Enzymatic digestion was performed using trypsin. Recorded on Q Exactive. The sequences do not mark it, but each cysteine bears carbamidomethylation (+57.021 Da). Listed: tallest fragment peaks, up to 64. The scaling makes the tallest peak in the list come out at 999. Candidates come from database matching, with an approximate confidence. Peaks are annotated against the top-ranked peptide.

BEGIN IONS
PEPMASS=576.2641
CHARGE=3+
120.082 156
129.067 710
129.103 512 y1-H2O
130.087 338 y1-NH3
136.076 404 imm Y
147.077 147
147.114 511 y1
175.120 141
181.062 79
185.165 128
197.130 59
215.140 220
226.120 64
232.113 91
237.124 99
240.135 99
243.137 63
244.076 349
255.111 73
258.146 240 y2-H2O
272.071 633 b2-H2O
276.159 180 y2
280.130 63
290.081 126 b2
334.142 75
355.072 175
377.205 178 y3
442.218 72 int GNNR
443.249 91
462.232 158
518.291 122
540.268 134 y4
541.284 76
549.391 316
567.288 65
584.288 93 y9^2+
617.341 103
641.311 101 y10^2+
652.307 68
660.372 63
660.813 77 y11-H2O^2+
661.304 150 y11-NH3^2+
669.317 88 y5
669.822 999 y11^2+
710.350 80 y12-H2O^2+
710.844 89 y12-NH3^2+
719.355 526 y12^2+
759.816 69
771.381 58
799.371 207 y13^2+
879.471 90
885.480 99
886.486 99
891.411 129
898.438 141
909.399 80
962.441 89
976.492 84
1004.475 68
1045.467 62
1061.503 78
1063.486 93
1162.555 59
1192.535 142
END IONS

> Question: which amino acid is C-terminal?
Lysine, i.e. K.

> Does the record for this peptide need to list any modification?
Negative.

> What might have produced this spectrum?
ECVGNNRVEEYTEK
Estimated probability: 0.99
Close rivals: none

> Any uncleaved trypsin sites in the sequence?
Yes, 1: after R7.